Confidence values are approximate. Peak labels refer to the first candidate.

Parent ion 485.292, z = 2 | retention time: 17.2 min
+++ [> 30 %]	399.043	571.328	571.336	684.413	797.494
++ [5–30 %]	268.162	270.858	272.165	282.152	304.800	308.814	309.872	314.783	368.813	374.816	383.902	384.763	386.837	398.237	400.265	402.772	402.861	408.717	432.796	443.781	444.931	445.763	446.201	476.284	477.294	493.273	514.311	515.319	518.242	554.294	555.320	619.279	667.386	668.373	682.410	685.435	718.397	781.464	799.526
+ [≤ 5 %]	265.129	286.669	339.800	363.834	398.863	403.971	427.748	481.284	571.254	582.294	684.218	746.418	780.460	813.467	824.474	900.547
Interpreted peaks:
400.265,y(3)
514.311,y(4)
571.328,y(5)
684.413,y(6)
797.494,y(7)
398.237,b(8)++
667.386,y(6)-NH3
780.460,y(7)-NH3
268.162,b(3)-H2O
476.284,precursor-H2O++
Candidates, best first:
#1 ATLIGNKPR (99%)
Monoisotopic mass: 968.5767 Da; Explained intensity: 45%; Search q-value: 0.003; Source protein: TonB-dependent receptor (CCNA_03248, A0A0H3CB68); Protein positions: 724-732; Species: Caulobacter vibrioides; Stretches of unproven order: A1-T2, K7-P8

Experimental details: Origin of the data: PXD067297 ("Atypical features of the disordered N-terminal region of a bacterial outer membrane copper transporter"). The biological material was derived from Caulobacter vibrioides NA1000. Sample conditions: strain: NA1000; medium: PYE. The proteins underwent trypsin digestion. Instrument used: timsTOF Pro.